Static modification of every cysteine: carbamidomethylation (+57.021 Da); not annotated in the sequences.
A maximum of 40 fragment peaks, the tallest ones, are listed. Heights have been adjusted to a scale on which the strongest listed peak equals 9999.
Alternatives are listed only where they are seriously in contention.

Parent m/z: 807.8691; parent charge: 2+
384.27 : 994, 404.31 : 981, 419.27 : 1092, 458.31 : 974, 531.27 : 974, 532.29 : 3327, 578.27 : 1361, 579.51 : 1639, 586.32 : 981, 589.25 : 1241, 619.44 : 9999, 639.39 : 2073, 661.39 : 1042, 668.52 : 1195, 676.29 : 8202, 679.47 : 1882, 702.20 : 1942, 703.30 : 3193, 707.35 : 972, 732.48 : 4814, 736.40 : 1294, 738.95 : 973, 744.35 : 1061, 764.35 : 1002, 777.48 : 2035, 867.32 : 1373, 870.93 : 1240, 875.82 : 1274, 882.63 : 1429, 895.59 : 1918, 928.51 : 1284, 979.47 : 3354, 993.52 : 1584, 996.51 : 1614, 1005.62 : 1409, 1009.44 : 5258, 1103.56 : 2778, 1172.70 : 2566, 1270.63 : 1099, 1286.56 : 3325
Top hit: DGGVNYNYISNGEGR (99%)
Formula: C67H99N21O26 | Mass error: +10.3 ppm | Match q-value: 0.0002 | Precursor neutral mass: 1613.724 Da
Fragment assignments: 532.29 = y5+; 578.27 = a6+; 589.25 = b6-NH3+; 619.44 = y6+; 703.30 = b7-NH3+; 732.48 = y7+; 895.59 = y8+; 979.47 = b9-NH3+; 996.51 = b9+; 1009.44 = y9+; 1172.70 = y10+; 1286.56 = y11+

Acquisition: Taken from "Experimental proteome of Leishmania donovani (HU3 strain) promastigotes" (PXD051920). The sample comes from Leishmania donovani. Sample details: strain: HU3; material: promastigote cells; time: mid-logarithmic growth phase; medium: RPMI with 10% fetal bovine serum and hemin. Enzyme: trypsin. The instrument used was LTQ Orbitrap Velos. Fragments were measured at unit resolution, so match them within 0.5 m/z.